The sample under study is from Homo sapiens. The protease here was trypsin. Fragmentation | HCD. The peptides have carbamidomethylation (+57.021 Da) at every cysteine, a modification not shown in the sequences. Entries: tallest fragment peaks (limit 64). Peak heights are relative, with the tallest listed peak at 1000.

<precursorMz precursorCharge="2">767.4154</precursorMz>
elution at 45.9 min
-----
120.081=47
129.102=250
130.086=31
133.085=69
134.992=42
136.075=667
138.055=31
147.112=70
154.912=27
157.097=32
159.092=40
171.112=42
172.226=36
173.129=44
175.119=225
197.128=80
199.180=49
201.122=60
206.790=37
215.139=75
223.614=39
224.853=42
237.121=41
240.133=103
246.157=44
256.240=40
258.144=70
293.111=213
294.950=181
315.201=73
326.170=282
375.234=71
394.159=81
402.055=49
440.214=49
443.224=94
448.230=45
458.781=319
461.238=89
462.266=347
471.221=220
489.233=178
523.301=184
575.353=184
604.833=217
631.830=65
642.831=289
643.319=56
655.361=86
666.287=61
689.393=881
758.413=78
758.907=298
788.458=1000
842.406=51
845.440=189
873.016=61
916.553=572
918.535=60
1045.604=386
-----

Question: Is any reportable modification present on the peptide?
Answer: Yes, namely cyclisation to pyroglutamate on the N-terminus.

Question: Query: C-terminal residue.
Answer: Arginine, written R.

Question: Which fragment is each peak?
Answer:
* 175.119 = y1 +R
* 375.234 = y3 +SI
* 462.266 = y4 +S
* 575.353 = y5 +L
* 689.393 = y6 +N
* 788.458 = y7 +V
* 916.553 = y8 +K
* 458.781 = y8²⁺
* 1045.604 = y9 +E
* 523.301 = y9²⁺
* 604.833 = y10²⁺ +Y
* 655.361 = y11²⁺ +T
* 326.170 = b3 +[Gln->pyro-Glu]-QLT
* 489.233 = b4 +Y
* 845.440 = b7 +EKV
* 471.221 = b4-H2O
* 197.128 = a2
* 461.238 = a4
* 758.413 = p-H2O²⁺
* 758.907 = p-NH3²⁺
* 173.129 = int(LS-CO)
* 201.122 = int(LS)
* 215.139 = int(LT)
* 240.133 = int(EK-H2O)
* 258.144 = int(EK)
* 293.111 = int(YE)
* 394.159 = int(TYE)
* 136.075 = Y immonium

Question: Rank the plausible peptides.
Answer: [Gln->pyro-Glu]-QLTYEKVNLSSIR (secure, 99%)

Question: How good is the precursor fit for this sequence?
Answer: Since the calculated m/z is 767.4172, the error works out to -2.4 ppm.